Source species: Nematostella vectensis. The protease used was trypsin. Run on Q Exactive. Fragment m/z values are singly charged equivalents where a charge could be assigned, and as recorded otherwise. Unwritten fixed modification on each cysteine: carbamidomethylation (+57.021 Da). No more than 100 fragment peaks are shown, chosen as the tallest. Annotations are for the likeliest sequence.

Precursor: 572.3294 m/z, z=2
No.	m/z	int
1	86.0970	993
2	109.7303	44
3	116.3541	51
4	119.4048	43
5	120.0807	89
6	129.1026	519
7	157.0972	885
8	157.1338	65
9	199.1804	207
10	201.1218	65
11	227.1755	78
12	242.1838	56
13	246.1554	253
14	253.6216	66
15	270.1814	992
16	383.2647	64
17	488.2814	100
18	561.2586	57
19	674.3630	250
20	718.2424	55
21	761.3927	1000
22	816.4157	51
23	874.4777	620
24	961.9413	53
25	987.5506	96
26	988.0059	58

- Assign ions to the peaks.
  86.10 [imm L/I], 129.10 [a1], 157.10 [b1], 199.18 [int LL-CO], 201.12 [int LS], 227.18 [int LL], 242.18 [a2], 246.16 [y2], 270.18 [b2], 383.26 [b3], 488.28 [y4], 674.36 [y5], 761.39 [y6], 874.48 [y7]

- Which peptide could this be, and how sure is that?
  (carb)-LLLSWLEAR (prob. 0.90)

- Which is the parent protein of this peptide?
  Clathrin heavy chain (NEMVEDRAFT_v1g163153, A7RVC0), residues 858 to 866.

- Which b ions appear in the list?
  b1, b2 and b3.